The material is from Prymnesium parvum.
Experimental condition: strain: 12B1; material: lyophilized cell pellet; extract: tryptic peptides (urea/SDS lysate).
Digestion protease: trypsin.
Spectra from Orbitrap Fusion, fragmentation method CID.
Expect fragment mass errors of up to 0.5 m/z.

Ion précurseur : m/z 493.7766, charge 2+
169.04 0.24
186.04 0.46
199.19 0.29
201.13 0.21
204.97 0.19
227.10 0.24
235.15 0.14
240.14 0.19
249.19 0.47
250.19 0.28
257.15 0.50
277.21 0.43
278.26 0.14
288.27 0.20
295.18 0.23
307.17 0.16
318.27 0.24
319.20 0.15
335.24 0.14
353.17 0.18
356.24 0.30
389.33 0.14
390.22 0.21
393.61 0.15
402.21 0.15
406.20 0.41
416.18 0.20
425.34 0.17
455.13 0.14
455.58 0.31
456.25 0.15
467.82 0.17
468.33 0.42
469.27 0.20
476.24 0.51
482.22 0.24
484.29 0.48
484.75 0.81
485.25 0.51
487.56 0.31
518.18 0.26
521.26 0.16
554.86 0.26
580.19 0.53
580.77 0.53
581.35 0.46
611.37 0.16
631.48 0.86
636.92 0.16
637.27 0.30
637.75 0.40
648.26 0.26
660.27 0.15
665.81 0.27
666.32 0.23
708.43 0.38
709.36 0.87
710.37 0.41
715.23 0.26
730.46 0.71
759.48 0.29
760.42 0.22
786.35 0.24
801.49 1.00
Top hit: GQAVLEELK
ID confidence: 99%
Modifications: none; Explained intensity: 33%; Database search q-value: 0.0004; Protein match: NAD(P)(+)--arginine ADP-ribosyltransferase (AB1Y20_013272, A0AB34IL50); Observed mass: 985.539 Da; Stretches of unproven order: G1-Q2, E7-K9
Ions assigned: y7 (801.49) | b7-H2O (709.36) | y5 (631.48) | precursor-H2O 2+ (484.75) | y6 (730.46) | b3 (257.15) | b2 (186.04) | b7-H2O isotope (710.37) | b4 (356.24) | y4 (518.18) | b2-NH3 (169.04) | b3-NH3 (240.14) | y3 (389.33)